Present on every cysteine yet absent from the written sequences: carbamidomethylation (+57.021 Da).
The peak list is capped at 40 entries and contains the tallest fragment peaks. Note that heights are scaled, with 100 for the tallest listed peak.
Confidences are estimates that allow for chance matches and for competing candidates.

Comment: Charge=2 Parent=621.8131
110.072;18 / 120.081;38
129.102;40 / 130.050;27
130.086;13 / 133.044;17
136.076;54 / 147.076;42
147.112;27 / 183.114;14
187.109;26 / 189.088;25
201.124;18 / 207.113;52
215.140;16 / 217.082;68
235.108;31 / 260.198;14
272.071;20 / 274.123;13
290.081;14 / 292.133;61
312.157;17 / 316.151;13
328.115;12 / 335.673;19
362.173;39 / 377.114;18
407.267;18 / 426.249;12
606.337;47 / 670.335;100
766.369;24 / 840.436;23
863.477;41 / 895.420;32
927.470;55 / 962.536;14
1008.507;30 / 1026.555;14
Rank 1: SEVSGLPM[+15.9949]GPPR
Reliability: 0.99
Mods: oxidation on M8
Error: +3.4 ppm
Measured neutral mass: 1241.612 Da
Cleavage: one end was not made by the enzyme
Annotation: 670.34 [b7], 217.08 [b2], 927.47 [y9], 606.34 [y6-CH4SO], 863.48 [y9-CH4SO], 189.09 [a2], 840.44 [y8], 335.67 [y6^2], 962.54 [y10-CH4SO], 1026.56 [y10], 316.15 [b3], 426.25 [y4]

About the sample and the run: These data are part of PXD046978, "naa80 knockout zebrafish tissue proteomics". Sample: Danio rerio. Digestion enzyme: trypsin. Fragment spectra were generated by HCD and measured on Orbitrap Exploris 480.